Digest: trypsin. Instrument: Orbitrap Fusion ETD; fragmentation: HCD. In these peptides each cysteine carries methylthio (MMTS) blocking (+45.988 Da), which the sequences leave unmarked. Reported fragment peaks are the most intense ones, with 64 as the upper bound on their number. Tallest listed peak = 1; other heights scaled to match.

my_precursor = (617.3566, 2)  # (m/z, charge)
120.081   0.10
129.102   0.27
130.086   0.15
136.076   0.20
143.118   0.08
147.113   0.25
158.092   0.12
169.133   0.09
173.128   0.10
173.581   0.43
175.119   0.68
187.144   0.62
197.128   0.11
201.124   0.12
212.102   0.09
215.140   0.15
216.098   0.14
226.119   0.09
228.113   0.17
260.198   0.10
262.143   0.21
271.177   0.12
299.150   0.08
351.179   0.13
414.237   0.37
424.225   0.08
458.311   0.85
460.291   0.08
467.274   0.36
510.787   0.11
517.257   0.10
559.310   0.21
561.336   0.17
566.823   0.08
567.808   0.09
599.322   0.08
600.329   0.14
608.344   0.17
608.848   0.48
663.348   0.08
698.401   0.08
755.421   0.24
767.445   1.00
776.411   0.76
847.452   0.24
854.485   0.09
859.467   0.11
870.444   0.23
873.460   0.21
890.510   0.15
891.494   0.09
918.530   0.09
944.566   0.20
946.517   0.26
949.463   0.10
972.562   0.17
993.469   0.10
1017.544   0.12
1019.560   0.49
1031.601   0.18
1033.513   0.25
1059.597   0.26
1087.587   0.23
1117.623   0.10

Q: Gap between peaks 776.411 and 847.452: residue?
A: Subtraction gives 71.041, which matches the residue mass of alanine (A) (71.037).

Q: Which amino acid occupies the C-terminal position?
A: R = arginine.

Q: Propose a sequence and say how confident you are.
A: VPNRPPDAVLR (prob. 99%)

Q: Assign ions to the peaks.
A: 767.445 [y7], 458.311 [y4], 776.411 [b7], 175.119 [y1], 1019.560 [y9-H2O], 608.848 [precursor-NH3++], 467.274 [b4], 946.517 [b9], 1059.597 [b10], 847.452 [b8], 559.310 [y10-NH3++], 1031.601 [a10], 608.344 [precursor-H2O++], 271.177 [y2-NH3], 158.092 [y1-NH3], 510.787 [y9-NH3++], 197.128 [b2], 1117.623 [y10-NH3], 212.102 [int(PN)], 169.133 [a2], 424.225 [b8++]

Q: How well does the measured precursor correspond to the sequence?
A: The deviation from the calculated m/z of 617.3568 is -0.2 ppm.

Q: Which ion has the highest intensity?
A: m/z 767.445: y7, the last 7 residues (PPDAVLR), charge 1+.

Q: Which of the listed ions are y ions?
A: y1, y4 and y7.

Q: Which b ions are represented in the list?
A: b2, b4, b7, b8, b9 and b10.